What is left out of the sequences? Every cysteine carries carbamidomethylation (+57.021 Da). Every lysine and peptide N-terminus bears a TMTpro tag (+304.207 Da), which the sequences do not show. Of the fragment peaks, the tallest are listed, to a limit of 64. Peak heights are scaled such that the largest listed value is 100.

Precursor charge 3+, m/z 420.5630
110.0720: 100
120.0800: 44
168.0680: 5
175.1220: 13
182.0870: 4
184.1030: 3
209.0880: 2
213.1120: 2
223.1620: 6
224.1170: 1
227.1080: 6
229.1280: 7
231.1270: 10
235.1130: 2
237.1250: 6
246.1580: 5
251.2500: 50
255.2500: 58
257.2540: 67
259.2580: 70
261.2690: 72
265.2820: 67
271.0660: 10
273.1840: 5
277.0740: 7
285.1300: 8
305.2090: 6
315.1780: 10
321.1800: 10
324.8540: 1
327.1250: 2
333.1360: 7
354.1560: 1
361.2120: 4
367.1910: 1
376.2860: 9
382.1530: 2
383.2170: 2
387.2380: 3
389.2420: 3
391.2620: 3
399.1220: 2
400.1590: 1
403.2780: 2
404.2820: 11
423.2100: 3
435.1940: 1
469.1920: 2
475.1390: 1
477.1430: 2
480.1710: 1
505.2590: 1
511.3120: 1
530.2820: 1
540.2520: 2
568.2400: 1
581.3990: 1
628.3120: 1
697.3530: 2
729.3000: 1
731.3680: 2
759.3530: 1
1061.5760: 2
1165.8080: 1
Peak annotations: 175.12 (y1 +R), 246.16 (y2 +A), 383.22 (y3 +H), 530.28 (y4 +F), 759.35 (y6 +ND), 404.28 (b1 +V), 229.13 (y2-NH3), 376.29 (a1), 110.07 (Imm-H), 120.08 (Imm-F)
Proposed peptide: VPNDFHAR
Estimated confidence: highly likely, 95%
Molecular formula: C50[13C]7H87N15[15N]2O15
Neutral mass: 1258.667 Da

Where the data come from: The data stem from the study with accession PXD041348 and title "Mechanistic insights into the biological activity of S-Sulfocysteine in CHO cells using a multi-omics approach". The material is from Cricetulus griseus. Recorded for this sample: run type: fraction series; strain: CHO-K1 GS; material: cells; extract: tryptic peptides, high pH reversed-phase fraction; fraction: fraction 3. Digestion of the proteins employed trypsin. What were the spectra measured on? timsTOF Pro.